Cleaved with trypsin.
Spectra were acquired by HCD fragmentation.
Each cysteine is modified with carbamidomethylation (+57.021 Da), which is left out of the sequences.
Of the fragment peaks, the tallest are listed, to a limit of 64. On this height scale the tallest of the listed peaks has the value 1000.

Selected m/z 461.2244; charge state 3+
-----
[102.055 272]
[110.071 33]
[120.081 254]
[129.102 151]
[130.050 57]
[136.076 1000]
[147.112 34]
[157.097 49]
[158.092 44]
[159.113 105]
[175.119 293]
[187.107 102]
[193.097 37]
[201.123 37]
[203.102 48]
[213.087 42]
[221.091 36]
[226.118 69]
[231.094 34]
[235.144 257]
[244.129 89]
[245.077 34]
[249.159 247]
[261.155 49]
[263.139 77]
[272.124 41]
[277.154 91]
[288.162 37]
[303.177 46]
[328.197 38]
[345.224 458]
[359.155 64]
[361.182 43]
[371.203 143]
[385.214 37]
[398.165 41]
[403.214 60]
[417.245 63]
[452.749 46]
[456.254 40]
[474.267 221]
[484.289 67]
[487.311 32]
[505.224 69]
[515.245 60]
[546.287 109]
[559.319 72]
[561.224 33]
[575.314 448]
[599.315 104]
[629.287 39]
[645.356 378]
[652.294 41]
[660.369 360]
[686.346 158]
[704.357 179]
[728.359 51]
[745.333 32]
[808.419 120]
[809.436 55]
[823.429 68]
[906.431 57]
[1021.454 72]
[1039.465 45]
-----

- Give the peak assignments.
  y1 (175.119), y3 (345.224), y4 (474.267), y5 (575.314), y5 2+ (288.162), y6 (704.357), y9 (1039.465), b2 (187.107), b3 (244.129), b6 (515.245), y1-NH3 (158.092), y3-NH3 (328.197), y4-H2O (456.254), y6-H2O (686.346), y8-H2O (906.431), y9-H2O (1021.454), b3-H2O (226.118), a2 (159.113), int GV-CO (129.102), int GV (157.097), int GY-CO (193.097), int GY (221.091), int GVD (272.124), int SGVD (359.155), imm. E (102.055), imm. Y (136.076)

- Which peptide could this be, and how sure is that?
  VSGVDGYETEGIR
Match confidence: very strong, 99%

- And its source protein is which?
  DNA replication licensing factor MCM6 (MCM6, Q14566), residues 270 to 282.

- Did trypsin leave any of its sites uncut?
  It has none.